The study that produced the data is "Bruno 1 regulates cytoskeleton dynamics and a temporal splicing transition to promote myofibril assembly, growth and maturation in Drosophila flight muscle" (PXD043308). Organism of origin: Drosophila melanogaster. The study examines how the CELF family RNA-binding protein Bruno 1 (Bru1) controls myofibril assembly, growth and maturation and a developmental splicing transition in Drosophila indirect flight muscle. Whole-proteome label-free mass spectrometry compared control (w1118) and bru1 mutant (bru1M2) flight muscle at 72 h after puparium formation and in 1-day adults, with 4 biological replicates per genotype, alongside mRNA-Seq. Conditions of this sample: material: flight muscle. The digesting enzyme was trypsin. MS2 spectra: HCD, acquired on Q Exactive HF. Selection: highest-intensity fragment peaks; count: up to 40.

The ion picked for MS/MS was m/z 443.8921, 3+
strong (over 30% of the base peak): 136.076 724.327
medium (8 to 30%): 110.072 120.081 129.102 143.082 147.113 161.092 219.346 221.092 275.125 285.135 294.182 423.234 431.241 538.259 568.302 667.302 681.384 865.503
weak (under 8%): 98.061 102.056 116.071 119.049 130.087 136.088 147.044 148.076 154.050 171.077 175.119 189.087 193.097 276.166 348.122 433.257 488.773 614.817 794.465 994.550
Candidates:
1. TSM[+15.9949]EALIHHFK (prob. 99%)
Calculated monoisotopic mass: 1328.6547 Da | Precursor mass error: -0.2 ppm | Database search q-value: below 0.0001 | Protein match: Complex I-49kD (ND-49, Q9V4E0) | Protein's organism: Drosophila melanogaster | Measured neutral mass: 1328.654 Da | Stretches of unproven order: none
Ion assignments:
- a2+, 161.092
- immonium H, 110.072
- y4+, 568.302
- y3+, 431.241
- y1-H2O+, 129.102
- y5+, 681.384
- immonium F, 120.081
- y7+, 865.503
- y1+, 147.113
- y2+, 294.182
- y6+, 794.465
- b2-H2O+, 171.077
- b2+, 189.087
- y8-H2O++, 488.773
- y1-NH3+, 130.087
- y8+, 994.550
- internal M[+15.9949]EA, 348.122
- immonium E, 102.056
- y10++, 614.817
- y7++, 433.257
Apparently also in the isolation window: YGEDFTR/2 at m/z 444.20, with y1+ 175.119, b2+ 221.092, y2+ 276.166, y3+ 423.234, y4+ 538.259, y5+ 667.302, y6+ 724.327